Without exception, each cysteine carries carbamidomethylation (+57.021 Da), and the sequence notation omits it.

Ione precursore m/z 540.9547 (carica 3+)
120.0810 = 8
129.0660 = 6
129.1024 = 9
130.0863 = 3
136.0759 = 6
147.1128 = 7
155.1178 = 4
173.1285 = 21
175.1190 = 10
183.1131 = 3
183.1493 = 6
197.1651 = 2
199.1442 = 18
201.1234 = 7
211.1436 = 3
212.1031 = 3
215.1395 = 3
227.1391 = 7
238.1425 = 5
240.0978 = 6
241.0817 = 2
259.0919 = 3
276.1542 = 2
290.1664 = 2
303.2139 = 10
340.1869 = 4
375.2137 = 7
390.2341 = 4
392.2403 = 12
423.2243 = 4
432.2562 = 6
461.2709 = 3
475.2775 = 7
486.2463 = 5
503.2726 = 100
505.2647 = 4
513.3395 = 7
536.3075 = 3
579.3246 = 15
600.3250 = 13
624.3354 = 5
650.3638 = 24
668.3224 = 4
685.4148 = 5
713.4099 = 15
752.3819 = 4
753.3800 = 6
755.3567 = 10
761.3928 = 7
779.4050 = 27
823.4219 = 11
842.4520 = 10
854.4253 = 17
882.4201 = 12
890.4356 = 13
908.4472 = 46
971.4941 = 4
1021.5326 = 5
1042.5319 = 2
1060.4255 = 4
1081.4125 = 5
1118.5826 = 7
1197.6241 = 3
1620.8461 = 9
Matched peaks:
y1: 175.1190
y2: 303.2139
y3: 432.2562
y4: 579.3246
y4^2: 290.1664
y5: 650.3638
y6: 779.4050
y7: 908.4472
y8: 1021.5326
y9: 1118.5826
b3: 375.2137
b4: 503.2726
b5: 600.3250
b6: 713.4099
b7: 842.4520
b8: 971.4941
b8^2: 486.2463
b9: 1042.5319
y6-H2O: 761.3928
y7-H2O: 890.4356
a4: 475.2775
a6: 685.4148
precursor: 1620.8461
internal PL-CO: 183.1493
internal PL: 211.1436
internal EE-H2O: 241.0817
internal EE: 259.0919
internal PLE: 340.1869
Imm-F: 120.0810
Top hit: RAFQPLEEAFEKR - high
PTMs: none
Formula: C73H113N21O21
Monoisotopic mass: 1619.8420 Da
Intensity explained: 62%
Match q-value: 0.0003
Source protein: Putative amino acid transporter (NVIE_026360, A0A060HP80)
Residues: 544-556
Taxon: Nitrososphaera viennensis
Measured neutral mass: 1619.842 Da
Order taken from the database: R1-F3

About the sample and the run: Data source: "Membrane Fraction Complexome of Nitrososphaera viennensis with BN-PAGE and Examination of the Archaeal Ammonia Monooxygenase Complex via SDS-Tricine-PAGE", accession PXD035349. The sample derives from Nitrososphaera viennensis EN76. The study characterises the membrane protein complexes of the ammonia-oxidizing archaeon Nitrososphaera viennensis to determine the subunit composition of the ammonia monooxygenase (AMO) complex. Membrane proteins from bioreactor-grown cells were separated by blue native PAGE, and gel bands were analysed by proteomics. The main AMO band was further resolved by SDS-Tricine-PAGE, and an AmoC band was digested with trypsin, chymotrypsin or GluC to distinguish AmoC homologs. Experimental condition: strain: EN76; material: membrane fraction; medium: freshwater medium with ammonium chloride and pyruvate; setting: continuous bioreactor culture; extract: n-dodecyl-beta-D-maltoside solubilised membrane proteins, gel bands. The digesting enzyme was trypsin. Instrument = Q Exactive HF. Note that fragments of known charge are reported as if singly charged.